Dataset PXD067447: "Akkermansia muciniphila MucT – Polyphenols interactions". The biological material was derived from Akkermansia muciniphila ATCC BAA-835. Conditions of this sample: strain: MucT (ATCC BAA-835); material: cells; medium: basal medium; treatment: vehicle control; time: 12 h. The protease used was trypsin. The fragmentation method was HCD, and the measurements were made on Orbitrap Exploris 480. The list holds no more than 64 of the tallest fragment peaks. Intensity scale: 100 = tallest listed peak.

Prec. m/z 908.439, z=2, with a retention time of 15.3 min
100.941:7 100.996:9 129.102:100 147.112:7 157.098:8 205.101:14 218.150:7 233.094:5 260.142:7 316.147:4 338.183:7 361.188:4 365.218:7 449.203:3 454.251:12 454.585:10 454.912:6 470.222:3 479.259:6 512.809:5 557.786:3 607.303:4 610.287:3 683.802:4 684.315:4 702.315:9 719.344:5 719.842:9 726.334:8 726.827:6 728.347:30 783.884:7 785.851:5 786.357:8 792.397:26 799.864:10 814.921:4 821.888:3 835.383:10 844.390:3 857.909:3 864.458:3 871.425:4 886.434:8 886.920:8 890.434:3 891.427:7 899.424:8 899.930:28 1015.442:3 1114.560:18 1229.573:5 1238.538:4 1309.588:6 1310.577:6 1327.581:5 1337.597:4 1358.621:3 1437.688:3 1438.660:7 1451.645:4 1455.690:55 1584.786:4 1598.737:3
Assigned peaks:
y1 +K	147.112
y2 +A	218.150
y3 +F	365.218
y4 +N	479.259
y7 +TYQ	871.425
y9 +SR	1114.560
y9++	557.786
y10 +D	1229.573
y11 +E	1358.621
y12 +P	1455.690
y12++	728.347
y13++ +K	792.397
y14++ +M	857.909
b2 +TM	233.094
b3 +K	361.188
b6 +PED	702.315
b11	1337.597
b12 +N	1451.645
b12++	726.334
b13 +F	1598.737
b13++	799.864
b14++ +A	835.383
y1-H2O	129.102
y12-H2O	1437.688
y12-NH3	1438.660
y12-H2O++	719.344
y12-NH3++	719.842
y13-NH3++	783.884
b6-H2O	684.315
a2	205.101
precursor-H2O++	899.424
precursor-NH3++	899.930
internal MK	260.142
internal KPED	470.222
Top candidate: TMKPEDSRTYQNFAK - very high, 99%
Modified residues: none
Molecular formula: C78H122N22O26S
Calculated mass: 1814.8621 Da
Share of listed intensity explained: 72%
Backbone bonds with an ion: 11 of 14
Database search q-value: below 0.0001
Protein's organism: Akkermansia muciniphila